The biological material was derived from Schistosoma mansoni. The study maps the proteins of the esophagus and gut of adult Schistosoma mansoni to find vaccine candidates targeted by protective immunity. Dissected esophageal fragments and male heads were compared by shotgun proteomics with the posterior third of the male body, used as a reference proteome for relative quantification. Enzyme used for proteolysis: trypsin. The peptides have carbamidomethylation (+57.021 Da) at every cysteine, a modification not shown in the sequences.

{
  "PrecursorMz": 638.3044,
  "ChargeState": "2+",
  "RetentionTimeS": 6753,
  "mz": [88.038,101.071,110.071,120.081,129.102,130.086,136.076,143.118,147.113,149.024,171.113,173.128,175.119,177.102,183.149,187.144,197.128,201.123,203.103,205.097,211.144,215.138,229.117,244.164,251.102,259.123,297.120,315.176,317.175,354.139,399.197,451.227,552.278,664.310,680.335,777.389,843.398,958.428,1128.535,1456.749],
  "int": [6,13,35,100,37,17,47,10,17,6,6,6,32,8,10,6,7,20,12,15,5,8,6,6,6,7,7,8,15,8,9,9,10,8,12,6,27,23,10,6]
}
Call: FGLDYQTFER [99%]
Monoisotopic mass: 1274.5932 Da
Mass error: +0.9 ppm
Share of listed intensity explained: 59%
Cleavages seen: 8 of 9
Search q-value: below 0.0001
Residues whose order the peaks leave open: F8-E9
What each peak is:
ion	m/z
y1 +R	175.119
y3 +FE	451.227
y4 +T	552.278
y5 +Q	680.335
y6 +Y	843.398
y7 +D	958.428
y9 +GL	1128.535
b2 +FG	205.097
a2	177.102
internal GL-CO	143.118
internal GL	171.113
internal LD-CO	201.123
internal LD	229.117
imm D	88.038
imm Q	101.071
imm F	120.081
imm Y	136.076